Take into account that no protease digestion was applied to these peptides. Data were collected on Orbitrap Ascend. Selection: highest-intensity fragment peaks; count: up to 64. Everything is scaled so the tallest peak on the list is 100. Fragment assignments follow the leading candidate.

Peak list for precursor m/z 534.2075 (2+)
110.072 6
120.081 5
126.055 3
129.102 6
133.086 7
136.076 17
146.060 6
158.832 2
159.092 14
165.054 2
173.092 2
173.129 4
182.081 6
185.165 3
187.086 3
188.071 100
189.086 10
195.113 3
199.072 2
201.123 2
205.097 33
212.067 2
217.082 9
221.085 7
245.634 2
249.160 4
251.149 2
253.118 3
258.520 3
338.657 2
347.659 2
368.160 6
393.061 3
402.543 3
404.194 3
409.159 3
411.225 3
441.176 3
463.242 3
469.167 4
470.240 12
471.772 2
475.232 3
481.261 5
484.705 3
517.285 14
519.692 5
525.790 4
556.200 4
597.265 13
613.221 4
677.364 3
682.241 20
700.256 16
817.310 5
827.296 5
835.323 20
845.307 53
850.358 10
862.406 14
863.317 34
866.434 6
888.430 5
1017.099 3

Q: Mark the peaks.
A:
| m/z | ion |
|---|---|
| 845.307 | b8-H2O |
| 863.317 | b8 |
| 205.097 | y1 |
| 835.323 | a8 |
| 682.241 | b7-H2O |
| 136.076 | imm Y |
| 700.256 | b7 |
| 159.092 | imm W |
| 189.086 | a2 |
| 217.082 | b2 |
| 368.160 | y2 |
| 110.072 | imm H |
| 469.167 | b4 |
| 613.221 | b6 |
| 556.200 | b5 |
| 441.176 | a4 |
| 187.086 | y1-H2O |
| 199.072 | b2-H2O |

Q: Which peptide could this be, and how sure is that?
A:
1. SEDHSGSYW [very high, 99%]